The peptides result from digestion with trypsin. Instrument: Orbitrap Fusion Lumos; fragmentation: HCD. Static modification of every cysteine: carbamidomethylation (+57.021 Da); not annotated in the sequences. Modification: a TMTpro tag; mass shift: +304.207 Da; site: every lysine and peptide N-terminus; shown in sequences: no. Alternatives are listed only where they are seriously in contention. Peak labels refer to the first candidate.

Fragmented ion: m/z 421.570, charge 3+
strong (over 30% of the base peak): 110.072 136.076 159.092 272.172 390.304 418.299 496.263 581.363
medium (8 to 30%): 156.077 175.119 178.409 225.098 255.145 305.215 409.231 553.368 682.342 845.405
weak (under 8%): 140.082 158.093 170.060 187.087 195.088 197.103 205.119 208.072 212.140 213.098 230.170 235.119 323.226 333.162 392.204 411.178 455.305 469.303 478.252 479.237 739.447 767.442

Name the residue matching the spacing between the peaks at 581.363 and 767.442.
gap=186.079; residue=tryptophan (W); residue mass=186.079

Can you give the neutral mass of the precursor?
M = (m/z − 1.00728) × 3 = 1261.688 Da.

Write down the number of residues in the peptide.
It contains 7 residues.

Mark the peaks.
110.072 immonium H; 136.076 immonium Y; 158.093 y1-NH3; 159.092 immonium W; 175.119 y1; 197.103 int. SH-CO; 205.119 y3++; 225.098 int. SH; 235.119 int. HP; 255.145 y2-NH3; 272.172 y2; 305.215 intact tag; 333.162 y5-NH3++; 390.304 a1; 392.204 y3-NH3; 409.231 y3; 411.178 int. WSH; 418.299 b1; 478.252 y4-H2O; 479.237 y4-NH3; 496.263 y4; 553.368 a2; 581.363 b2; 682.342 y5; 739.447 a3; 767.442 b3; 845.405 y6

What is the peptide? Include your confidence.
LYWSHPR
Conf.: confident
Other contenders: n/a

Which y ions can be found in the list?
y1, y2, y3, y4, y5 and y6.